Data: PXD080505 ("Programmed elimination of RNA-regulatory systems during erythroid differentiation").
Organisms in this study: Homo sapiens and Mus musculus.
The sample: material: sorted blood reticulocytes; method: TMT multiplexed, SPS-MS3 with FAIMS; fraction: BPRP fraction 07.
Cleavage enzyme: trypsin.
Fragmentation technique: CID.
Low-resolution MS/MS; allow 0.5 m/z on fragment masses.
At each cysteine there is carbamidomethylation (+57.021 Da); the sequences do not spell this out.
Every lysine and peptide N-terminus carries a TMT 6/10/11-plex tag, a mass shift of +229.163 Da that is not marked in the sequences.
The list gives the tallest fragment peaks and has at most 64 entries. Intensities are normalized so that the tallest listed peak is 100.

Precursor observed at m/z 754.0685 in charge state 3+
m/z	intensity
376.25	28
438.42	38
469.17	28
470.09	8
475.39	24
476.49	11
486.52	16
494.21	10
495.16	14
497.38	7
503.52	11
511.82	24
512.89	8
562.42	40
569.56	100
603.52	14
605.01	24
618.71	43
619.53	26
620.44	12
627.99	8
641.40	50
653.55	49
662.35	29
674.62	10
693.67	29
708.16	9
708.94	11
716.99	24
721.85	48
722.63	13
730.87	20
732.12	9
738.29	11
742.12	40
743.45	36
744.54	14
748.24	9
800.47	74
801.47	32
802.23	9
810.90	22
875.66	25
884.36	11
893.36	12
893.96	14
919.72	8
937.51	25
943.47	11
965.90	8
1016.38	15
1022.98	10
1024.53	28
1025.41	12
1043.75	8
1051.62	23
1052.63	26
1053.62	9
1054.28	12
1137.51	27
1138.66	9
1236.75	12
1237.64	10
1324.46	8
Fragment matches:
376.25,y1
438.42,b5++
475.39,y2
494.21,b2
511.82,b6++
562.42,y9++
569.56,b7++
603.52,y3
618.71,b8++
641.40,b3
653.55,b9-H2O++
662.35,b9++
693.67,y11++
721.85,b10-H2O++
730.87,b10++
738.29,b4
743.45,y5
744.54,y5 isotope
748.24,parent-H2O+++
800.47,y6
801.47,y6 isotope
810.90,y13++
884.36,b14-H2O++ or y14++
893.36,b14++
937.51,y7
1024.53,y8
1025.41,y8 isotope
1137.51,b7
1138.66,b7 isotope
1236.75,b8
1237.64,b8 isotope
Match: TYFPHFDVSHGS(-18.01)AQVK [0.90]
Chemical formula: C100[13C]8H156N24[15N]2O27; Calculated monoisotopic mass: 2259.1842 Da; Precursor error: -0.2 ppm; Bonds covered: 13 of 15; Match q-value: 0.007; Precursor neutral mass: 2259.184 Da